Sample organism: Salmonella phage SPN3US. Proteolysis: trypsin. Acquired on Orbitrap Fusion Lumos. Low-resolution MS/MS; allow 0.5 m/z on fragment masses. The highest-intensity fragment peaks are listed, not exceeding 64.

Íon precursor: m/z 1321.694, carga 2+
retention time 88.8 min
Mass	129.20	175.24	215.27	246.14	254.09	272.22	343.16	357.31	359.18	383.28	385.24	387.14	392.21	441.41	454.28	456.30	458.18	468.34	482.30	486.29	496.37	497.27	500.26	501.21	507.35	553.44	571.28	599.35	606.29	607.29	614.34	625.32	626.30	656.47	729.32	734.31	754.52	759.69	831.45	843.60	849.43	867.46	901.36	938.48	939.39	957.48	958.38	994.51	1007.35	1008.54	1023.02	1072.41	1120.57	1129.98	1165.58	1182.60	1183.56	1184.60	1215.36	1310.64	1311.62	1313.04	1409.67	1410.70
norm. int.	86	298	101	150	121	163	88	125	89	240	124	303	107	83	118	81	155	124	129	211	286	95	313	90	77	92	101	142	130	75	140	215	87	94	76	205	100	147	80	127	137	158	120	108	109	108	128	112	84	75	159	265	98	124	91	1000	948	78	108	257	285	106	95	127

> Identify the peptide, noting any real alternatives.
1. ITGLDVGADDYLVKPFALEELHAR: 99%

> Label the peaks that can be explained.
175.24 [y1]; 215.27 [b2]; 246.14 [y2]; 254.09 [b3-H2O]; 272.22 [b3]; 357.31 [a4]; 383.28 [y3]; 385.24 [b4]; 482.30 [b5-H2O]; 496.37 [y4]; 497.27 [y4 iso1]; 500.26 [b5]; 501.21 [b5 iso1]; 571.28 [a6]; 599.35 [b6]; 625.32 [y5]; 626.30 [y5 iso1]; 656.47 [b7]; 754.52 [y6]; 843.60 [y14++]; 849.43 [y7-H2O]; 867.46 [y7]; 938.48 [y8]; 939.39 [b10-H2O]; 957.48 [b10]; 1120.57 [b11]; 1165.58 [y10-NH3]; 1182.60 [y10]; 1310.64 [y11]; 1409.67 [y12]

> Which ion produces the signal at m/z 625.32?
m/z 625.32, ion y5, the last 5 residues (ELHAR), charge 1+.

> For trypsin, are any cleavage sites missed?
Missed cleavages: none.

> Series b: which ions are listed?
b2, b3, b4, b5, b6, b7, b10 and b11.

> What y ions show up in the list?
y1, y2, y3, y4, y5, y6, y7, y8, y10, y11, y12 and y14.